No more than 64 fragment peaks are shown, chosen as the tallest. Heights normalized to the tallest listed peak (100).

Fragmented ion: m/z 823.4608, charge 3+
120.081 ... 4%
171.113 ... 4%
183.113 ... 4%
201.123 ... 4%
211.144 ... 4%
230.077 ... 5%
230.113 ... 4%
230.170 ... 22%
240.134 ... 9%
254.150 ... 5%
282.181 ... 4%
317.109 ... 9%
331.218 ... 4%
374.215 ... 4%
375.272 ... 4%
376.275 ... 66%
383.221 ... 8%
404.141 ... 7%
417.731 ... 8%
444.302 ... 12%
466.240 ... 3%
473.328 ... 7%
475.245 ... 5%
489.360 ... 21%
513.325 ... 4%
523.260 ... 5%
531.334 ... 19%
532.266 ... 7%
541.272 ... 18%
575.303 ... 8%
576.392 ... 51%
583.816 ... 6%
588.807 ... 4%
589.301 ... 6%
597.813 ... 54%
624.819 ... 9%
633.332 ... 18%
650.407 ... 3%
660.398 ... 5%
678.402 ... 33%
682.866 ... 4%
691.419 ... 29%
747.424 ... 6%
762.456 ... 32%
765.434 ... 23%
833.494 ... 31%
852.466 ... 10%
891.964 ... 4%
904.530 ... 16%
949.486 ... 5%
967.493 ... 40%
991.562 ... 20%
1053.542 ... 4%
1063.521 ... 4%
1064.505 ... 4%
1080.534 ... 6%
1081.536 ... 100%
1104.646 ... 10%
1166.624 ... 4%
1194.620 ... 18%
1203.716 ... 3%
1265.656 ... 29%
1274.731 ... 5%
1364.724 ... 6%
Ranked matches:
- (+229.16)-TLSFSSDNIAVLSAAADSIK(+229.16), 99%
Modified residues: a TMT 6/10/11-plex tag on the N-terminus and a TMT 6/10/11-plex tag on K20 | Elemental formula: C103[13C]8H184N24[15N]2O36 | Calculated monoisotopic mass: 2467.3576 Da | Matched intensity: 76% | Bonds covered: 19 of 19 | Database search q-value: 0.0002 | Source protein: WD repeat-containing protein 3 (WDR3, Q9UNX4) | Protein positions: 420-439 | Organism: Homo sapiens | Residues whose order the peaks leave open: none
Identified fragments:
ion	m/z
y1	376.28
y2	489.36
y3	576.39
y4	691.42
y5	762.46
y6	833.49
y7	904.53
y8	991.56
y9	1104.65
y10	1203.72
b1	331.22
b2	444.30
b3	531.33
b4	678.40
b5	765.43
b6	852.47
b7	967.49
b8	1081.54
b9	1194.62
b10	1265.66
b11	1364.72
b3-H2O	513.33
b4-H2O	660.40
b5-H2O	747.42
b7-H2O	949.49
b8-H2O	1063.52
b8-NH3	1064.51
a4	650.41
a8	1053.54
a9	1166.62
int. AV	171.11
int. LS-H2O	183.11
int. LS	201.12
int. DN	230.08
int. SAA	230.11
int. SDN	317.11
int. SSDN	404.14
immonium F	120.08
intact tag	230.17

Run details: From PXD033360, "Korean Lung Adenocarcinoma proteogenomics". Sampled organism(s): Homo sapiens. Proteogenomic study of lung adenocarcinoma in never-smokers lacking EGFR and ALK alterations, integrating genome, transcriptome and TMT-based proteome and phosphoproteome of tumors and adjacent normal tissue. Tumors were classified into proliferation, immune, angiogenesis and metabolism subgroups with distinct outcomes. Each run is one high-pH fraction of a TMT 10-plex set mixing several patients' samples. Recorded for this sample: material: lung tissue; clinical group: never-smoker lung adenocarcinoma without EGFR or ALK alteration; extract: tryptic peptides, high-pH reversed-phase fraction, global proteome; fraction: 9. For digestion, trypsin was used. Mass spectrometer Q Exactive, fragmentation HCD.